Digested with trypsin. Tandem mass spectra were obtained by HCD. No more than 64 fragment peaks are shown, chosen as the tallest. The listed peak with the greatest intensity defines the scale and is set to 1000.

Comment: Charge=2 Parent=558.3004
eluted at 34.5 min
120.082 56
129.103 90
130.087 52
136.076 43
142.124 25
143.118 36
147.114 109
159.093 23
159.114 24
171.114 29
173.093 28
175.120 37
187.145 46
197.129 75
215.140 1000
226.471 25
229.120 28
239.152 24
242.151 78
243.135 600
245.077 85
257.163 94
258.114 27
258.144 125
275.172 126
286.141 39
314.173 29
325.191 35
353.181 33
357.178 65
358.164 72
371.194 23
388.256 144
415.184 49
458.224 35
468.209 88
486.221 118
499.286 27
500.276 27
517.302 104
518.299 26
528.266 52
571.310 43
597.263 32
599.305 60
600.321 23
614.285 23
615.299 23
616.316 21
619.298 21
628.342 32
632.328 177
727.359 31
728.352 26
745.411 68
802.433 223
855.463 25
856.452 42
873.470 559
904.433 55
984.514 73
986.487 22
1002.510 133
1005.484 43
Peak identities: y1-H2O at 129.103 | y1-NH3 at 130.087 | GL-CO internal at 143.118 | y1 at 147.114 | GL internal at 171.114 | a2 at 215.140 | LD internal at 229.120 | LQ internal at 242.151 | b2 at 243.135 | DE internal at 245.077 | y2-H2O at 257.163 | y2-NH3 at 258.144 | y2 at 275.172 | GLD internal at 286.141 | b3 at 314.173 | b4-H2O at 353.181 | AGLD internal at 357.178 | LDE internal at 358.164 | b4 at 371.194 | y3 at 388.256 | GLDE internal at 415.184 | DELQ internal at 486.221 | y4-H2O at 499.286 | y4-NH3 at 500.276 | y4 at 517.302 | a6 at 571.310 | b6 at 599.305 | y5-NH3 at 615.299 | y5 at 632.328 | b7 at 728.352 | y6 at 745.411 | y7 at 802.433 | y8-H2O at 855.463 | y8-NH3 at 856.452 | y8 at 873.470 | y9 at 1002.510
Rank 1: LEAGLDELQK
Est. probability: 99%
PTMs: none
Chemical formula: C48H82N12O18
Precursor error: -0.7 ppm
Cleavages seen: 9 of 9
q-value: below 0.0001
Observed mass: 1114.586 Da